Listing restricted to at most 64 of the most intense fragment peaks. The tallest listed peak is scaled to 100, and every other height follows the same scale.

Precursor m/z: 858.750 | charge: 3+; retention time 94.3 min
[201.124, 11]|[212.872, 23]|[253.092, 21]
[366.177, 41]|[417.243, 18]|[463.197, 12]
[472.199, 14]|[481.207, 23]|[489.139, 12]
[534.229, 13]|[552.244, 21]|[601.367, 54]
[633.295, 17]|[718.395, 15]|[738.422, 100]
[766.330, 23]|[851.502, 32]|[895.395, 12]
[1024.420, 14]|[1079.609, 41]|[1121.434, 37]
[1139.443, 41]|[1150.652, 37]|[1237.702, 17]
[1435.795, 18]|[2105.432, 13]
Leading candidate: EVHDAVDEEDPTSADLLHAIIER [99%]
Modified residues: none
Calculated monoisotopic mass: 2573.2245 Da
Matched intensity: 93%
From protein: DNA starvation/stationary phase protection protein (F6W70_05315, A0AAD3X3Y5)
Position in protein: 140-162
Measured neutral mass: 2573.228 Da
Order taken from the database: E1-H3, V6-D7, P11-T12, D15-L16, A19-I20, I21-R23
Assignments: 417.243 -> y3, 601.367 -> y5, 738.422 -> y6, 851.502 -> y7, 1079.609 -> y9, 1150.652 -> y10, 1237.702 -> y11, 1435.795 -> y13, 718.395 -> y13 2+, 366.177 -> b3, 481.207 -> b4, 552.244 -> b5, 766.330 -> b7, 895.395 -> b8, 1024.420 -> b9, 1139.443 -> b10, 463.197 -> b4-H2O, 534.229 -> b5-H2O, 633.295 -> b6-H2O, 1121.434 -> b10-H2O, 201.124 -> a2, 253.092 -> internal HD, 472.199 -> internal PTSAD

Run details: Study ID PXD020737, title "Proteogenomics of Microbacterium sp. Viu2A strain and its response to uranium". The specimen is from Microbacterium sp. Recorded for this sample: strain: Viu2A. The peptides come from proteins digested with trypsin. The experiment used Q Exactive HF as its mass spectrometer.